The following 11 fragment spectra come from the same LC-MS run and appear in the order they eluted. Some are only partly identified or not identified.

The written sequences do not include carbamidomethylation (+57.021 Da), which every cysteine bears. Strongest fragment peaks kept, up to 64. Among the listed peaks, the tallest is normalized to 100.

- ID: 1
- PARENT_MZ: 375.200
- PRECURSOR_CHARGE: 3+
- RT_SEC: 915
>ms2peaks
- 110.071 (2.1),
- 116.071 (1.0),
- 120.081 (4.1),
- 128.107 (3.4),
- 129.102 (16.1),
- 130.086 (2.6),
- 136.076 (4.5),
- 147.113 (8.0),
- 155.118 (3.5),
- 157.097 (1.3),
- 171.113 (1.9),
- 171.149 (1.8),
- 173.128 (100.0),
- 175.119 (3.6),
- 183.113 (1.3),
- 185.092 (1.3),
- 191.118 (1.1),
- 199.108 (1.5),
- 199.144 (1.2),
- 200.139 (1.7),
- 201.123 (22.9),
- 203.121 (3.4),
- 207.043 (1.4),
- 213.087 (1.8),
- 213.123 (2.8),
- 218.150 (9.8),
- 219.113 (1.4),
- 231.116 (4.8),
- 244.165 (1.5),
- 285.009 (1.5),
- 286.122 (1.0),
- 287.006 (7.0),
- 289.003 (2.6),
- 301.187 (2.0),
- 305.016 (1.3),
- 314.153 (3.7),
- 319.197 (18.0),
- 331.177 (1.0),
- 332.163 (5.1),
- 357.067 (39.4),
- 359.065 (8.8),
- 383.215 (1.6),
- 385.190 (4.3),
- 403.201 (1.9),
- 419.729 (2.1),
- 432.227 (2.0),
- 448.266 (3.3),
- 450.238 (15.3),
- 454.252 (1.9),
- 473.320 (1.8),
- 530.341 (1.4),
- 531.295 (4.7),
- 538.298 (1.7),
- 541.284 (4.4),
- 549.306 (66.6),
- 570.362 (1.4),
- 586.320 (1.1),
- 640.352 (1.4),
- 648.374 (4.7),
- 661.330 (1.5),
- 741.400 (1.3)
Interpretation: TPSPTVSAAHR
Match confidence: 90%
Mods: none
Stretches of unproven order: T1-P2, A9-H10
What each peak is: 110.071 [immonium H], 171.113 [a2], 175.119 [y1], 199.108 [b2], 383.215 [y3], 419.729 [y8^2], 454.252 [y4], 541.284 [y5], 640.352 [y6], 741.400 [y7]
Probable co-eluting peptide: TVVMTAK [z=2] - 147.113 [y1], 201.123 [b2], 218.150 [y2], 319.197 [y3], 450.238 [y4], 549.306 [y5], 648.374 [y6]

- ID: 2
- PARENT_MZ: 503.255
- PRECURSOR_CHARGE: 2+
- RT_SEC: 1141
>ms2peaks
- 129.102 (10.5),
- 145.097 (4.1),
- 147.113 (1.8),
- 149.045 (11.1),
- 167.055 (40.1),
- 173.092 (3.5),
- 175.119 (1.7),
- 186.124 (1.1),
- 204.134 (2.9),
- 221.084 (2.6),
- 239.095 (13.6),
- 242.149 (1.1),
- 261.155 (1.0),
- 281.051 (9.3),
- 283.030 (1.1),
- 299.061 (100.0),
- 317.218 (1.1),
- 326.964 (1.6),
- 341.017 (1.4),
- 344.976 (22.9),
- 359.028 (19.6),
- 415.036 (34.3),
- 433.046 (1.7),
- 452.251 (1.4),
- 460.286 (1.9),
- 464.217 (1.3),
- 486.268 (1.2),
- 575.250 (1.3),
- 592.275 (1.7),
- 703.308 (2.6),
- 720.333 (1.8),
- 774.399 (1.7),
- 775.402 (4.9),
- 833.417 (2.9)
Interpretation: TAIQQGMEK
Match confidence: 90%
Mods: none
Stretches of unproven order: T1-A2, G6-E8
What each peak is: 129.102 [y1-H2O], 145.097 [a2], 147.113 [y1], 173.092 [b2], 464.217 [y4], 575.250 [y5-NH3], 592.275 [y5], 703.308 [y6-NH3], 720.333 [y6], 833.417 [y7]

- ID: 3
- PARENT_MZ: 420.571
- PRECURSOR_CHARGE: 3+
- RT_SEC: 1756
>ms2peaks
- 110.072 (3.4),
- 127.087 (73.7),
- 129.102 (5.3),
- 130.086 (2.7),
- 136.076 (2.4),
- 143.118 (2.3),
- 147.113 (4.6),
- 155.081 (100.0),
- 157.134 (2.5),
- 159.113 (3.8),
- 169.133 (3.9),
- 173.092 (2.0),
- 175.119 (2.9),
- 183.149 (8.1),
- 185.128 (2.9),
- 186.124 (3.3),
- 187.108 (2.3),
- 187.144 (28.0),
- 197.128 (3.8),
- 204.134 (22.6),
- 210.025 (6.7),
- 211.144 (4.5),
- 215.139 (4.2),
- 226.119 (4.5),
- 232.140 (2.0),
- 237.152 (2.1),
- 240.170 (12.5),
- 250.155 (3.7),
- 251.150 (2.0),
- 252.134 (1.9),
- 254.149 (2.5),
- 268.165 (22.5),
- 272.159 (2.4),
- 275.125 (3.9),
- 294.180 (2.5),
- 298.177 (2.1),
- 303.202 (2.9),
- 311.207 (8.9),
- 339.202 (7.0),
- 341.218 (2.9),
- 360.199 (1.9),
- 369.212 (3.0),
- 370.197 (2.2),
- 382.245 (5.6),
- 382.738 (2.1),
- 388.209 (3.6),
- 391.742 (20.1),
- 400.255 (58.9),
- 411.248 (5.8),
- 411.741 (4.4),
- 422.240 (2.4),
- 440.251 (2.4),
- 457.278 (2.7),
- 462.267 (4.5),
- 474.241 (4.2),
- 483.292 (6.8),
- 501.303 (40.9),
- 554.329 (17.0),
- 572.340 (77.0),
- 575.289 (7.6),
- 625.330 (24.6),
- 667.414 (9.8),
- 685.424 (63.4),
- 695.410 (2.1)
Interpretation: HHLLALTNQGR
Match confidence: 99%
Mods: none
Stretches of unproven order: A5-L6
What each peak is: 110.072 [immonium H], 175.119 [y1], 232.140 [y2], 251.150 [b4^2], 275.125 [b2], 360.199 [y3], 370.197 [b3-H2O], 388.209 [b3], 474.241 [y4], 575.289 [y5]
Probable co-eluting peptide: GPLATPVGK [z=2] - 147.113 [y1], 155.081 [b2], 204.134 [y2], 268.165 [b3], 303.202 [y3], 339.202 [b4], 400.255 [y4], 440.251 [b5], 501.303 [y5], 572.340 [y6], 685.424 [y7]

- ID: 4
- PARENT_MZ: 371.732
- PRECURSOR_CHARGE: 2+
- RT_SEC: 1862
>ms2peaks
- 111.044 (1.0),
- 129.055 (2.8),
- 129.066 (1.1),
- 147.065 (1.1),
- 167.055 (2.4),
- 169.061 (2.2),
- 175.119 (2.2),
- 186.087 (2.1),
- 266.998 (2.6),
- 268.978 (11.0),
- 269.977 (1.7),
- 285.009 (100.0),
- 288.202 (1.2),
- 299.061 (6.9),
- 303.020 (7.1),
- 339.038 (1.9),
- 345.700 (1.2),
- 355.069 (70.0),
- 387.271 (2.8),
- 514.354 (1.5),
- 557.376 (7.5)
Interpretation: GQGIVLR
Match confidence: 60%
Lower-ranked matches: QGLGLVR (30%)
What each peak is, assuming the first: 169.061 [b2-NH3], 175.119 [y1], 186.087 [b2], 288.202 [y2], 387.271 [y3], 557.376 [y5]

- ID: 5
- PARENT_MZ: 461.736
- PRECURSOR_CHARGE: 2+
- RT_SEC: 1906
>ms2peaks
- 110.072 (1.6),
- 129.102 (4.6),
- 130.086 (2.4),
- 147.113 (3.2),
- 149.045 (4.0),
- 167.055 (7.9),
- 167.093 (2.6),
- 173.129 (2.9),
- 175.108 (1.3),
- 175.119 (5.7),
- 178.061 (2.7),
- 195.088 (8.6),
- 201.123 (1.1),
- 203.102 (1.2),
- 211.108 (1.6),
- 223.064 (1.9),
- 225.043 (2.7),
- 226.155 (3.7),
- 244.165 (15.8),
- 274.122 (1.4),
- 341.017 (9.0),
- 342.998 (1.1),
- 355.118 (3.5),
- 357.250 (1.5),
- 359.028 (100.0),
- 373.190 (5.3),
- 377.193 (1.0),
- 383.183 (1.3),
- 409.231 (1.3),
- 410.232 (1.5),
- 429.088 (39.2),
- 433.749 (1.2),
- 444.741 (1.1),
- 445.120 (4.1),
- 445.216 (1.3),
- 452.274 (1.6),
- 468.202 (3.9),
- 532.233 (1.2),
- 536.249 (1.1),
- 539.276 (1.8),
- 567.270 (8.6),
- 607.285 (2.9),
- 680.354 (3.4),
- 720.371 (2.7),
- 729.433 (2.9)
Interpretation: TTLAETMR
Match confidence: 90%
Mods: none
Stretches of unproven order: E5-M7
What each peak is: 175.108 [a2], 175.119 [y1], 203.102 [b2], 536.249 [y4], 607.285 [y5], 720.371 [y6]
Probable co-eluting peptide: GHCLVIPK [z=2] - 147.113 [y1], 195.088 [b2], 244.165 [y2], 355.118 [b3], 357.250 [y3], 468.202 [b4], 567.270 [b5], 680.354 [b6], 729.433 [y6]

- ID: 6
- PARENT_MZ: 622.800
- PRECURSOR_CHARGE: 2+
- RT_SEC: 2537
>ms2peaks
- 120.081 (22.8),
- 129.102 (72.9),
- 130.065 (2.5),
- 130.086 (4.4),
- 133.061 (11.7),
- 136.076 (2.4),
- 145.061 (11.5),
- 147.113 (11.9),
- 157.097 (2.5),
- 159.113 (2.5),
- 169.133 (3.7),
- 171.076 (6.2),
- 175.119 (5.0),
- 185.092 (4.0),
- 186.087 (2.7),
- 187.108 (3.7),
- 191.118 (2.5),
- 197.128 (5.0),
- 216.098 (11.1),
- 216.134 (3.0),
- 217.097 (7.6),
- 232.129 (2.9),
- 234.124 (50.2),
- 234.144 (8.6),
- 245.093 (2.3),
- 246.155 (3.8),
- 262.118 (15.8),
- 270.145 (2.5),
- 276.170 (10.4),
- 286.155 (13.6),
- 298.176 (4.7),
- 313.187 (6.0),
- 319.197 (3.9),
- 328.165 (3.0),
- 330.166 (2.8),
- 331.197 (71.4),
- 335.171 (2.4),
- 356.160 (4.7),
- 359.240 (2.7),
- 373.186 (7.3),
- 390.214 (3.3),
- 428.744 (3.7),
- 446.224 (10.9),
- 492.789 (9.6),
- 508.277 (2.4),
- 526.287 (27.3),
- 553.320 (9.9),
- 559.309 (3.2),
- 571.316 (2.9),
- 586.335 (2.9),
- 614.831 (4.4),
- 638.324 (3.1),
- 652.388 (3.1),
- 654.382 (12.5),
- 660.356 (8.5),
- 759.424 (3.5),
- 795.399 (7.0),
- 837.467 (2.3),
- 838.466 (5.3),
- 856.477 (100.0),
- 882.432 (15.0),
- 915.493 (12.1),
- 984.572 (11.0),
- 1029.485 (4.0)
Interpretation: SGAFSSNFQATK
Match confidence: 90%
Mods: none
Stretches of unproven order: S1-G2, S6-Q9, A10-T11
What each peak is: 120.081 [immonium F], 129.102 [y1-H2O], 130.086 [y1-NH3], 145.061 [b2], 147.113 [y1], 216.098 [b3], 319.197 [y3], 795.399 [y7], 882.432 [y8]
Probable co-eluting peptide: NFKPVTIDPSK [z=2] - 234.144 [y2], 262.118 [b2], 331.197 [y3], 390.214 [b3], 446.224 [y4], 559.309 [y5], 586.335 [b5], 660.356 [y6], 759.424 [y7], 856.477 [y8], 915.493 [b8], 984.572 [y9]

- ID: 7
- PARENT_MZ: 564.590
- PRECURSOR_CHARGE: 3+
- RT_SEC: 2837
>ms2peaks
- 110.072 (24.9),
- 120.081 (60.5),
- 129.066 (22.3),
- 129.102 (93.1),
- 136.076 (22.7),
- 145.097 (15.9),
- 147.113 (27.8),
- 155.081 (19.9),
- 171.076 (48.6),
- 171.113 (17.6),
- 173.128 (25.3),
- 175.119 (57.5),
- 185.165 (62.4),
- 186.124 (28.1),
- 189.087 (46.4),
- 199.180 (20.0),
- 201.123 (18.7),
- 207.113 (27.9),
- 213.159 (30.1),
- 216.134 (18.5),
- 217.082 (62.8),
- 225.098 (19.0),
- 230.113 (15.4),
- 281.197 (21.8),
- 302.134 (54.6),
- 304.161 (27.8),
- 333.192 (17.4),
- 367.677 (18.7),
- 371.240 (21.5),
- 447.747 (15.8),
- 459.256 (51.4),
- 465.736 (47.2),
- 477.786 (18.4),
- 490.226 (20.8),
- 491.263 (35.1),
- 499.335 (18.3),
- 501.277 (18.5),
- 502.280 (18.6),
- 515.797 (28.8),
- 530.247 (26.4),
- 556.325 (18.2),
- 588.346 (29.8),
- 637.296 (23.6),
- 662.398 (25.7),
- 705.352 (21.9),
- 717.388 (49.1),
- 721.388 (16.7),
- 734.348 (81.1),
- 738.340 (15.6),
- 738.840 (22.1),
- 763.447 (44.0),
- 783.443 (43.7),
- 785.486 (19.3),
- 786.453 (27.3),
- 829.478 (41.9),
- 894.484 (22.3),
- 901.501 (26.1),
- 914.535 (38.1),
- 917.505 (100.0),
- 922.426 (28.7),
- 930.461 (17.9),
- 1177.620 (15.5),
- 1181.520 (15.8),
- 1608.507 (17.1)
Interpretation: TDTDISHSTPFGEER
Match confidence: 99%
Mods: none
Stretches of unproven order: T1-D2, T3-S6, S8-T9, G12-E13
What each peak is: 110.072 [immonium H], 120.081 [immonium F], 175.119 [y1], 189.087 [a2], 217.082 [b2], 304.161 [y2], 367.677 [y6^2], 490.226 [y4], 530.247 [y9^2], 637.296 [y5], 734.348 [y6], 738.340 [y13^2], 738.840 [y13^2+i], 922.426 [y8]

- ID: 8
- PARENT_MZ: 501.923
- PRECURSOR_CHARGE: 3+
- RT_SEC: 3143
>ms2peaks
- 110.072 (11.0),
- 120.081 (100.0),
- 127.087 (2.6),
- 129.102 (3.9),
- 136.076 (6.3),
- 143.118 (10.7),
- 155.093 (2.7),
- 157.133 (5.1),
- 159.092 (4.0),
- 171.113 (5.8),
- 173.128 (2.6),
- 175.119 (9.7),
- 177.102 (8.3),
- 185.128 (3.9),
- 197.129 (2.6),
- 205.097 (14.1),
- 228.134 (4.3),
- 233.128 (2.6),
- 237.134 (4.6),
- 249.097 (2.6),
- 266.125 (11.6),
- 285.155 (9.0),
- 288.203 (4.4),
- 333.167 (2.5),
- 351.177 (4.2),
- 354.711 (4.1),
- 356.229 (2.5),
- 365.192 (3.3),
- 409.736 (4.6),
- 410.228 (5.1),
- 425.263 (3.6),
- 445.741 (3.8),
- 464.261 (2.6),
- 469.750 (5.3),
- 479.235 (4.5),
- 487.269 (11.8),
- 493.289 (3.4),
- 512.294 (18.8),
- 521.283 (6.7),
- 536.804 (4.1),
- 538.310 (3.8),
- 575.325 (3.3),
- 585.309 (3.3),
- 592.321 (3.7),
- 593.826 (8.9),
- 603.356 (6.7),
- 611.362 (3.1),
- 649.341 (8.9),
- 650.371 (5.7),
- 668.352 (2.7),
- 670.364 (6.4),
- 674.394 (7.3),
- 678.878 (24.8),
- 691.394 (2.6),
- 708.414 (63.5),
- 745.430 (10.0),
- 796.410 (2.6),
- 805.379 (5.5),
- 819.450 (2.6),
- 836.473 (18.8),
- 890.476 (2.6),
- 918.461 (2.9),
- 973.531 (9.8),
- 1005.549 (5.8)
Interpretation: AVQTWLDDTGK[+114.0429]R
Match confidence: 90%
Mods: a diglycine remnant of ubiquitin on K11
Stretches of unproven order: A1-V2, Q3-W5, T9-K11
What each peak is: 143.118 [a2], 159.092 [immonium W], 171.113 [b2], 175.119 [y1], 575.325 [y4], 805.379 [y6], 918.461 [y7]
Probable co-eluting peptide: FGLNVHQPVSHLR [z=3] - 205.097 [b2], 288.203 [y2], 425.263 [y3], 512.294 [y4], 611.362 [y5], 668.352 [b6], 708.414 [y6], 796.410 [b7], 836.473 [y7], 973.531 [y8]

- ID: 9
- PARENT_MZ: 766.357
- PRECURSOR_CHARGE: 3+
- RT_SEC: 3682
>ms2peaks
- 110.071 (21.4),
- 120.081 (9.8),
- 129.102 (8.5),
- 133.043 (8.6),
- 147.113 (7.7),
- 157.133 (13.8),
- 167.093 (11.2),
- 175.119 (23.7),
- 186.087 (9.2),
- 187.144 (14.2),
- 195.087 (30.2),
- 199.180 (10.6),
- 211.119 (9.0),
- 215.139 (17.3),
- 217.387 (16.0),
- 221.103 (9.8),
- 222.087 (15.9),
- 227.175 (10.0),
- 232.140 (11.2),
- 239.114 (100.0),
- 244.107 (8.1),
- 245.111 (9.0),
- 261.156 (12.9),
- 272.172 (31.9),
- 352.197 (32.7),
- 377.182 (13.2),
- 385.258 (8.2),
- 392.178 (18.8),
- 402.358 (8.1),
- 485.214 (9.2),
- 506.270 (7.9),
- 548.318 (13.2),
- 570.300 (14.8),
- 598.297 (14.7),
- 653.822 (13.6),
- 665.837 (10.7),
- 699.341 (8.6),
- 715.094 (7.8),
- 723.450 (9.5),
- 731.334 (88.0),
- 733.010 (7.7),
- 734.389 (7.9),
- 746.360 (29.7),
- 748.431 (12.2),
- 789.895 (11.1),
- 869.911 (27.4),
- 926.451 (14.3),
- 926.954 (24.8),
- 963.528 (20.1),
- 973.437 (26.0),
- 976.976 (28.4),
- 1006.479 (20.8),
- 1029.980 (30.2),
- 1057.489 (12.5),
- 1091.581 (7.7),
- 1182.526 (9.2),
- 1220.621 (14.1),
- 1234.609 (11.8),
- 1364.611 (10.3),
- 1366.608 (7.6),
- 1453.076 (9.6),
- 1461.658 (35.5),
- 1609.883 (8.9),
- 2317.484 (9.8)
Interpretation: THIAEFHPPTCPYPTCVNR
Match confidence: 90%
Mods: only the fixed ones
Stretches of unproven order: T1-H2, A4-F6, P9-C11, P12-Y13, P14-N18
What each peak is: 110.071 [immonium H], 120.081 [immonium F], 133.043 [immonium C(cam)], 175.119 [y1], 211.119 [a2], 221.103 [b2-H2O], 239.114 [b2], 352.197 [b3], 485.214 [AEFH internal], 699.341 [b6], 731.334 [y12^2], 746.360 [y6], 973.437 [y16^2], 1006.479 [y8], 1029.980 [y17^2], 1364.611 [y11], 1461.658 [y12]

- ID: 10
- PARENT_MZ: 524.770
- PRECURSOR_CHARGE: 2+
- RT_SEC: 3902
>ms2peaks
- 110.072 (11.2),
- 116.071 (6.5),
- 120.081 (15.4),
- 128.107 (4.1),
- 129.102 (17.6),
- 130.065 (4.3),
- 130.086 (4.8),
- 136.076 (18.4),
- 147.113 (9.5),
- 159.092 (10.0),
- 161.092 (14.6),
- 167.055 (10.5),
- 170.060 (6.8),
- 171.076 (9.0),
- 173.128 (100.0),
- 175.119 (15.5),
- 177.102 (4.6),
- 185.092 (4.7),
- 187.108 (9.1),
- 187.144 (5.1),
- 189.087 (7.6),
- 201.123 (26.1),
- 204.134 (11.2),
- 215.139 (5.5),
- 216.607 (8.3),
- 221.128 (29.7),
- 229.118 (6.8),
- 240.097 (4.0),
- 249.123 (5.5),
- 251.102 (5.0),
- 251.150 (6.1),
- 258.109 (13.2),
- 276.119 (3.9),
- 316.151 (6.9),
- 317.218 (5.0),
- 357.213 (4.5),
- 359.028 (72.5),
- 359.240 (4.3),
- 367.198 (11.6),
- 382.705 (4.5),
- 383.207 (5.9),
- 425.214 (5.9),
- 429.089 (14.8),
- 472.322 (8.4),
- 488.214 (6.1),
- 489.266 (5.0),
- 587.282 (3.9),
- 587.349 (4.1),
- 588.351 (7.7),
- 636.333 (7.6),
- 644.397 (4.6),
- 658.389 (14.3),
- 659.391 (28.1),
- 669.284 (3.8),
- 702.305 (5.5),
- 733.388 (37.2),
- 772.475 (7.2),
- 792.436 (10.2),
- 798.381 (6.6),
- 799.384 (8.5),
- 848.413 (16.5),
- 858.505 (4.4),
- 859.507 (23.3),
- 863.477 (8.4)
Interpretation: SIDPFDQVK
Match confidence: 99%
Mods: none
Stretches of unproven order: S1-I2, D6-V8
What each peak is: 120.081 [immonium F], 129.102 [y1-H2O], 130.086 [y1-NH3], 147.113 [y1], 173.128 [a2], 201.123 [b2], 316.151 [b3], 357.213 [y3-NH3], 367.198 [y6^2], 488.214 [PFDQ internal], 489.266 [y4], 587.282 [PFDQV internal], 636.333 [y5], 733.388 [y6], 848.413 [y7]

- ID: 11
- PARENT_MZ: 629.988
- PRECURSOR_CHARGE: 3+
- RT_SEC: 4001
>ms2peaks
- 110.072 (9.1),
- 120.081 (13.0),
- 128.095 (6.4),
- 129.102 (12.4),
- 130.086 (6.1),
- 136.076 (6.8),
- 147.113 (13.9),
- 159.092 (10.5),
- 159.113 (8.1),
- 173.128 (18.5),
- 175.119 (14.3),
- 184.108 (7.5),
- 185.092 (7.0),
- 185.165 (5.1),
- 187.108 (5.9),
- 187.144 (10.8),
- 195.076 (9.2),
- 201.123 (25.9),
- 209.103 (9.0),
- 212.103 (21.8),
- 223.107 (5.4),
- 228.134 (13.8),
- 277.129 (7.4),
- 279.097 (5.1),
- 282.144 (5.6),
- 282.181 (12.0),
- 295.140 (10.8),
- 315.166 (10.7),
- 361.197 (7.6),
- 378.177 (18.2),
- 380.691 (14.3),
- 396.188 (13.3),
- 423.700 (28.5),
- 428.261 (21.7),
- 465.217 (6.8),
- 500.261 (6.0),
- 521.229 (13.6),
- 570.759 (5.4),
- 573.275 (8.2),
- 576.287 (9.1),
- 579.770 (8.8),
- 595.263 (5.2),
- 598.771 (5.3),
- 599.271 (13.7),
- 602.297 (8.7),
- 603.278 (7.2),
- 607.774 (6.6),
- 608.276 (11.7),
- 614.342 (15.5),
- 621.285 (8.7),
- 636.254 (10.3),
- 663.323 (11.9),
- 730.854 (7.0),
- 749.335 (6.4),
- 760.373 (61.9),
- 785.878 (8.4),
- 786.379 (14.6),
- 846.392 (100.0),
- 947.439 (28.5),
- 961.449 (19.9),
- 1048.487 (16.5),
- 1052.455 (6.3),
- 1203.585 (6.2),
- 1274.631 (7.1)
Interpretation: ISVQWAK[+114.0429]NSPSSQWR
Match confidence: 99%
Mods: a diglycine remnant of ubiquitin on K7
Stretches of unproven order: I1-S2, V3-Q4, N8-S9, S12-Q13
What each peak is: 159.092 [immonium W], 173.128 [a2], 175.119 [y1], 201.123 [b2], 282.181 [b3-H2O], 315.166 [SVQ internal], 361.197 [y2], 380.691 [y6^2], 500.261 [WAK[+114.0429] internal], 576.287 [y4], 602.297 [y9^2], 663.323 [y5], 730.854 [y11^2], 760.373 [y6], 785.878 [y12-H2O^2], 786.379 [y12-H2O^2+i], 961.449 [y8], 1203.585 [y9], 1274.631 [y10]
Probable co-eluting peptide: NPTTPLDCWR [z=2] - 212.103 [b2], 521.229 [y3], 636.254 [y4], 749.335 [y5], 846.392 [y6], 947.439 [y7], 1048.487 [y8]

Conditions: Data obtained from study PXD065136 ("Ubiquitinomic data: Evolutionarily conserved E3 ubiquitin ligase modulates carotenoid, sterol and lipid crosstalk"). The sample material stems from Phaffia rhodozyma. Conditions of this sample: strain: CBS 6938; genotype: wild type; material: cells; time: 12 h culture; extract: K-ε-GG ubiquitin remnant peptide enrichment. Protease: trypsin. MS/MS on Q Exactive HF-X, fragmentation by HCD.